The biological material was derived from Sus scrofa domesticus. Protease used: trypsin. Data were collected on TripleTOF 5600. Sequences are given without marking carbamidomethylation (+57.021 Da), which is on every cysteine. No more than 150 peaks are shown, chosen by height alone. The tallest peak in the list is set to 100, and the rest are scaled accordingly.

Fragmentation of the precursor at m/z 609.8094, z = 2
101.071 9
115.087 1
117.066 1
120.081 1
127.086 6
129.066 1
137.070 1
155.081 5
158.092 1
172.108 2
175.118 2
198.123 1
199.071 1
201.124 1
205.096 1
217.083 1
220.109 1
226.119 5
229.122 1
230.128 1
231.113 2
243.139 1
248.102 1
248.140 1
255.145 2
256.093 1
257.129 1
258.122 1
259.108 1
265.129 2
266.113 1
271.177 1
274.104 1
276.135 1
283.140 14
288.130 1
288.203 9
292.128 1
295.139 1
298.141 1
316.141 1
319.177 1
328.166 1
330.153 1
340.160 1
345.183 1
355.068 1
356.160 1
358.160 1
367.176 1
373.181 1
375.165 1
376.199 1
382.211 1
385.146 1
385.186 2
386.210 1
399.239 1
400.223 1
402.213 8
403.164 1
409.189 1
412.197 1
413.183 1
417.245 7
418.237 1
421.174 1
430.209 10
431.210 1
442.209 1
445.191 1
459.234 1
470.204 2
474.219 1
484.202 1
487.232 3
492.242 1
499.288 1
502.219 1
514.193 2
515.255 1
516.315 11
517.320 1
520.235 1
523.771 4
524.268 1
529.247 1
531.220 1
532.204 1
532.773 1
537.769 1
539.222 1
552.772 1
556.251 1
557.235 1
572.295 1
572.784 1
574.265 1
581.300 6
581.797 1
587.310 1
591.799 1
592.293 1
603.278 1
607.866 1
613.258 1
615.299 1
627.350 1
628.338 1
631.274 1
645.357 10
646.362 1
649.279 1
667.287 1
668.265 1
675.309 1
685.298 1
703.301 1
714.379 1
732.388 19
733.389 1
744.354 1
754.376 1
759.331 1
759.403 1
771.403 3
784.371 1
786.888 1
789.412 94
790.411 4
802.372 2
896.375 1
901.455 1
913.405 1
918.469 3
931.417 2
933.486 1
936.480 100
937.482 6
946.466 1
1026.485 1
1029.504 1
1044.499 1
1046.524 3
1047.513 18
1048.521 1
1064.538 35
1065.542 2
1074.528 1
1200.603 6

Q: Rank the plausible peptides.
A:
1. GPQFGSEVELR (0.99)

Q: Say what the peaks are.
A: 175.118 -> y1; 288.203 -> y2; 417.245 -> y3; 516.315 -> y4; 645.357 -> y5; 732.388 -> y6; 789.412 -> y7; 936.480 -> y8; 1064.538 -> y9; 532.773 -> y9^2+; 581.300 -> y10^2+; 155.081 -> b2; 283.140 -> b3; 430.209 -> b4; 487.232 -> b5; 574.265 -> b6; 703.301 -> b7; 802.372 -> b8; 931.417 -> b9; 1044.499 -> b10; 158.092 -> y1-NH3; 271.177 -> y2-NH3; 399.239 -> y3-H2O; 400.223 -> y3-NH3; 499.288 -> y4-NH3; 627.350 -> y5-H2O; 628.338 -> y5-NH3; 714.379 -> y6-H2O; 771.403 -> y7-H2O; 918.469 -> y8-H2O; 1046.524 -> y9-H2O; 1047.513 -> y9-NH3; 523.771 -> y9-H2O^2+; 572.295 -> y10-H2O^2+; 572.784 -> y10-NH3^2+; 137.070 -> b2-H2O; 265.129 -> b3-H2O; 266.113 -> b3-NH3; 412.197 -> b4-H2O; 413.183 -> b4-NH3; 470.204 -> b5-NH3; 556.251 -> b6-H2O; 557.235 -> b6-NH3; 685.298 -> b7-H2O; 784.371 -> b8-H2O; 913.405 -> b9-H2O; 1026.485 -> b10-H2O; 127.086 -> a2; 255.145 -> a3; 402.213 -> a4; 459.234 -> a5; 675.309 -> a7; 198.123 -> PQ-CO internal; 199.071 -> SE-H2O internal; 205.096 -> FG internal; 217.083 -> SE internal; 226.119 -> PQ internal; 248.140 -> QF-CO internal; 256.093 -> GSE-H2O internal; 274.104 -> GSE internal; 276.135 -> QF internal; 292.128 -> FGS internal; 358.160 -> EVE internal; 421.174 -> FGSE internal; 445.191 -> SEVE internal; 101.071 -> Q immonium; 120.081 -> F immonium; 431.210 -> b4 isotope; 517.320 -> y4 isotope; 524.268 -> y9-H2O^2+ isotope; 581.797 -> y10^2+ isotope; 646.362 -> y5 isotope; 733.389 -> y6 isotope; 790.411 -> y7 isotope; 937.482 -> y8 isotope; 1048.521 -> y9-NH3 isotope; 1065.542 -> y9 isotope

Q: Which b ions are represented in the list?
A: b2, b3, b4, b5, b6, b7, b8, b9 and b10.

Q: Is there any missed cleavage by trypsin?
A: No site was missed.

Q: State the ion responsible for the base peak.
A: Ion: y8. m/z: 936.480. Corresponds to the last 8 residues (FGSEVELR), charge 1+.